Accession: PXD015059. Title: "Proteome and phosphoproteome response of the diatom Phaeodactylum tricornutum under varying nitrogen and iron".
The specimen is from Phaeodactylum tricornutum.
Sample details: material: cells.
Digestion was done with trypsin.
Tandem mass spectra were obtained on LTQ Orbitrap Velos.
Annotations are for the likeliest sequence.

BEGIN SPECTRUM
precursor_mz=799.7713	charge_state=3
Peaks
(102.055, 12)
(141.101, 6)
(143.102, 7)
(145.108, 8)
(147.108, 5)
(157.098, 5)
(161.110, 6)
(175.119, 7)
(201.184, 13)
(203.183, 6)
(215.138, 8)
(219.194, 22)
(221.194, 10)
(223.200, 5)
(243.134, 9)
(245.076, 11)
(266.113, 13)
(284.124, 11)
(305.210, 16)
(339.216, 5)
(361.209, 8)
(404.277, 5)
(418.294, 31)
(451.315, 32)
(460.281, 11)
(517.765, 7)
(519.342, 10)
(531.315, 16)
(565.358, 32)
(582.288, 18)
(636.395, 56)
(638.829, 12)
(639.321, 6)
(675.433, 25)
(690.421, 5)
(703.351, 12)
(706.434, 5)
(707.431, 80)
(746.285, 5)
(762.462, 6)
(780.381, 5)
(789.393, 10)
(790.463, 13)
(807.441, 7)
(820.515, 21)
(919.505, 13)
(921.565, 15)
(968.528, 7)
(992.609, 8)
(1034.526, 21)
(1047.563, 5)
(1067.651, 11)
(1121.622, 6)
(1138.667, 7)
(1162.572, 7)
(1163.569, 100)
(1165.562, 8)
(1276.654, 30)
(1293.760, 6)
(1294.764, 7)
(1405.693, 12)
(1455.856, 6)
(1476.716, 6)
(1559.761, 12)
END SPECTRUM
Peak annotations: 451.315 y1 +K(itraq8); 565.358 y2 +N; 636.395 y3 +A; 707.431 y4 +A; 820.515 y5 +I; 921.565 y6 +T; 992.609 y7 +A; 418.294 b1 +(itraq8)-L; 519.342 b2 +T; 675.433 b4 +GV; 790.463 b5 +D; 919.505 b6 +E; 1034.526 b7 +D; 1163.569 b8 +E; 1276.654 b9 +I; 1405.693 b10 +E; 1476.716 b11 +A; 1559.761 b12-H2O; 762.462 a5; 157.098 int GV; 215.138 int TI; 243.134 int EI; 245.076 int DE; 102.055 immonium E; 305.210 tag ion
Best hit: (itraq8)-LTGVDEDEIEATIAANK(itraq8), 99%
Elemental formula: C89[13C]14H173N25[15N]2O37
Theoretical neutral mass: 2396.2896 Da
Precursor error: +1.0 ppm
Intensity explained: 64%
Source protein: Glutaredoxin domain-containing protein (PTTT1_LOCUS42024, A0A8J9X5N9)
Precursor neutral mass: 2396.292 Da